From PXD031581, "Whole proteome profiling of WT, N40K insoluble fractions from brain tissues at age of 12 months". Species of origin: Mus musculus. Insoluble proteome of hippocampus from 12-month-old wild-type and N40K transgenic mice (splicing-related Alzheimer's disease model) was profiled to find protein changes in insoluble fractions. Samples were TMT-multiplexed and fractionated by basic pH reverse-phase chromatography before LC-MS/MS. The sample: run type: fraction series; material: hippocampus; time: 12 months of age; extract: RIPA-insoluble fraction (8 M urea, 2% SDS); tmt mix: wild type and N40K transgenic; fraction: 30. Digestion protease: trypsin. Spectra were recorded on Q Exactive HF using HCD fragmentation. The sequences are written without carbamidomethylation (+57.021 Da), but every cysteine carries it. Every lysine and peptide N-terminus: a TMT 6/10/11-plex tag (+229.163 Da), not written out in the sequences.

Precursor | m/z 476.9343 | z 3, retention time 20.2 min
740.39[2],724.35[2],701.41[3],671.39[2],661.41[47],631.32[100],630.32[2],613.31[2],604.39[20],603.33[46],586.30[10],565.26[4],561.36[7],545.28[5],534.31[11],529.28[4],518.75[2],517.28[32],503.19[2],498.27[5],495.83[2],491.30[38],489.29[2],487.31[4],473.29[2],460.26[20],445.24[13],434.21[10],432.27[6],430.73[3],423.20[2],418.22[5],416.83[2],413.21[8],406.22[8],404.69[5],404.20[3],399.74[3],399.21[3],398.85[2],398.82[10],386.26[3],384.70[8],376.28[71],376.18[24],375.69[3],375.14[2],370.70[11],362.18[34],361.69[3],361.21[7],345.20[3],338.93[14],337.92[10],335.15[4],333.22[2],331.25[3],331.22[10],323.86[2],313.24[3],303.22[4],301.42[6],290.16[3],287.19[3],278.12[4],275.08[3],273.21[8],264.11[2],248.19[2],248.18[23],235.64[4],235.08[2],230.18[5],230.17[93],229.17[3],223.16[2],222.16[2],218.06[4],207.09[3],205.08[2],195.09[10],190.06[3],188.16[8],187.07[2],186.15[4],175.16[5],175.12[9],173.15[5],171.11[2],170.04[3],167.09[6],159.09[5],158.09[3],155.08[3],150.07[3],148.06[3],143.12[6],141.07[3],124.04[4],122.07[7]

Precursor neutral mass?
1427.781 Da, the result of (m/z minus 1.00728) times 3.

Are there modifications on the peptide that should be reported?
No, none to report.

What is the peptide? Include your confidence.
TEGNHGLDK
Match probability: 99%

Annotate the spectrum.
internal GL-28	143.12
internal HG-28	167.09
internal GL	171.11
internal EG	187.07
internal HG	195.09
tag ion	230.17
a1	303.22
b1	331.22
b5-18^2+	375.69
b5-17^2+	376.18
y1	376.28
b5^2+	384.70
y5^2+	399.74
b6-18^2+	404.20
b6-17^2+	404.69
b6^2+	413.21
internal HGLD	423.20
a2	432.27
b2	460.26
y2-18	473.29
a3	489.29
y2	491.30
b3	517.28
b8-17^2+	518.75
a4	603.33
y3	604.39
b4-18	613.31
b4	631.32
y4	661.41

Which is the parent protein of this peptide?
E3 ubiquitin-protein ligase HECW1 (Hecw1, Q8K4P8), residues 1152 to 1160.

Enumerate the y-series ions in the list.
y1, y2, y3, y4 and y5.